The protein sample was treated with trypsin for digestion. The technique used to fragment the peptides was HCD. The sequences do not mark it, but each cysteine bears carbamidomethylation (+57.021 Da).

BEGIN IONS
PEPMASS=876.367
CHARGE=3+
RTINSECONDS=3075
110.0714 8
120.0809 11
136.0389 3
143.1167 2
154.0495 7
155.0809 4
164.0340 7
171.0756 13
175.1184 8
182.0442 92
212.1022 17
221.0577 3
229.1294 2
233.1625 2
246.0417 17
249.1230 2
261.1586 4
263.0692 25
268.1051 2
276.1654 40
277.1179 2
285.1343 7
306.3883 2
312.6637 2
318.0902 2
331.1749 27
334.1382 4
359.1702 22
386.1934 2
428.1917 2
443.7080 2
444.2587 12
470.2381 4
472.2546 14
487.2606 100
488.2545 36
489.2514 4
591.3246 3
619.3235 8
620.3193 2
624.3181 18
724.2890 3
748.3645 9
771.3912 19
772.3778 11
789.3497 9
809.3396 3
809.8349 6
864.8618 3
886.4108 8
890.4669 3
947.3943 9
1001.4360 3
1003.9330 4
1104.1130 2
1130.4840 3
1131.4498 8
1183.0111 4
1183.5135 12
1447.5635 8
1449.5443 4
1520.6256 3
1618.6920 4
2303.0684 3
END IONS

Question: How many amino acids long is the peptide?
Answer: 23 amino acid residues.

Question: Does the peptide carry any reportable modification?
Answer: Yes. Modification entry: oxidation on M2.

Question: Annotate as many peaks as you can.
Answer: 175.1184 = y1, 276.1654 = y2, 487.2606 = y4, 624.3181 = y5, 312.6637 = y5 2+, 771.3912 = y6, 386.1934 = y6 2+, 886.4108 = y7, 443.7080 = y7 2+, 1001.4360 = y8, 1130.4840 = y9, 1447.5635 = y12, 724.2890 = y12 2+, 809.3396 = y14 2+, 947.3943 = y16 2+, 1003.9330 = y17 2+, 1183.0111 = y21 2+, 263.0692 = b2, 470.2381 = y4-NH3, 864.8618 = y15-H2O 2+, 155.0809 = int(PG), 212.1022 = int(PN), 233.1625 = int(FL-CO), 249.1230 = int(FE-CO), 261.1586 = int(FL), 277.1179 = int(FE), 285.1343 = int(FH), 318.0902 = int(SDD), 334.1382 = int(FEG), 359.1702 = int(PGGF), 472.2546 = int(PGGFL), 619.3235 = int(PGGFLF), 110.0714 = H immonium, 120.0809 = F immonium, 809.8349 = y14 2+ 13C

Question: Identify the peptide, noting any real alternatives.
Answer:
  DM[Oxidation]PGGFLFEGLSDDEDDFHPNTR (confidence 0.99)

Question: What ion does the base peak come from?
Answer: At m/z 487.2606 the ion is y4, which denotes the last 4 residues (PNTR), charge 1+.

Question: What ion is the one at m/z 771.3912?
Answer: At m/z 771.3912: y6, corresponding to the last 6 residues (FHPNTR), charge 1+.